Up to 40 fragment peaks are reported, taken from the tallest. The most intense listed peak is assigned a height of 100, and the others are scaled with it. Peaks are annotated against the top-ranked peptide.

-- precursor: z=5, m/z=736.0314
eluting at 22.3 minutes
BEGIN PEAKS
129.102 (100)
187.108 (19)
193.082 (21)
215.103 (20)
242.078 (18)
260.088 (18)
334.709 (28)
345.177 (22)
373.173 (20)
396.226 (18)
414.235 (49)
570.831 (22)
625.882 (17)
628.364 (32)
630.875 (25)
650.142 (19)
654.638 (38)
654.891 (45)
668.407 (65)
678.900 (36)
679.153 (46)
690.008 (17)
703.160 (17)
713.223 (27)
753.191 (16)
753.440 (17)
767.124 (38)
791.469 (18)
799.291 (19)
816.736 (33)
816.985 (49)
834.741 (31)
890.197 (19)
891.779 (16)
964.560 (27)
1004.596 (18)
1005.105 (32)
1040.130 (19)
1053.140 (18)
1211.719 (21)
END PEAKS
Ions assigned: y6 at 668.407 | b4 at 414.235 | y12²⁺ at 628.364 | y6²⁺ at 334.709 | y9 at 964.560 | b2 at 215.103 | a2 at 187.108 | b4-H2O at 396.226
Ranking:
  DVKAPPVQTTKSKKKKKEEKAAPPPPAQPAKKQP (60%)
Neutral mass: 3675.121 Da

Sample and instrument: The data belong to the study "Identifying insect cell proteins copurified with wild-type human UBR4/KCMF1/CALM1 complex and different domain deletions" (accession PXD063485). Organism(s): Trichoplusia ni. Sample conditions: strain: High Five cells; material: purified recombinant human UBR4/KCMF1/CALM1 complex with copurified insect proteins; extract: HisTrap affinity and size-exclusion purification. Proteolytic enzyme: Asp-N. Fragmentation: HCD; instrument: Orbitrap Exploris 480.